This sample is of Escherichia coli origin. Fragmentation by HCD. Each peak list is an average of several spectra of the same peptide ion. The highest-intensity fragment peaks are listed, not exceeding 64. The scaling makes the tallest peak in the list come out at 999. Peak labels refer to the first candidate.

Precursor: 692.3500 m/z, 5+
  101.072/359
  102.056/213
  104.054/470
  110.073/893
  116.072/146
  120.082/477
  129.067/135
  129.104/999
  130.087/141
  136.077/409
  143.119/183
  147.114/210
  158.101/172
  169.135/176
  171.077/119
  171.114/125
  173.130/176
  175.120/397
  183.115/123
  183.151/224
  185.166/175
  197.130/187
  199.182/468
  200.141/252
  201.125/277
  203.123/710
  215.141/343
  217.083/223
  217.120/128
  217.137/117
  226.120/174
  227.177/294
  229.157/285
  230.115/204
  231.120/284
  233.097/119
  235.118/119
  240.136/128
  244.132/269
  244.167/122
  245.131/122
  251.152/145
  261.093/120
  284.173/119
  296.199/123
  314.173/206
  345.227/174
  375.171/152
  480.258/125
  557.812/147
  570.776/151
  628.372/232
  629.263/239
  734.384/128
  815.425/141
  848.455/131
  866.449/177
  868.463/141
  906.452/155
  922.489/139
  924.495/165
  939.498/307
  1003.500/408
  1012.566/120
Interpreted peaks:
129.104 → y1-H2O
110.073 → imm. H
120.082 → imm. F
101.072 → imm. Q
629.263 → b6
102.056 → imm. E
147.114 → y1
906.452 → b18-NH3^2
815.425 → y14^2
130.087 → y1-NH3
922.489 → y16^2
284.173 → y2
Sequence: GRDANDTGSTEVQVALLTAQINHLQGHFAEHK [toss-up]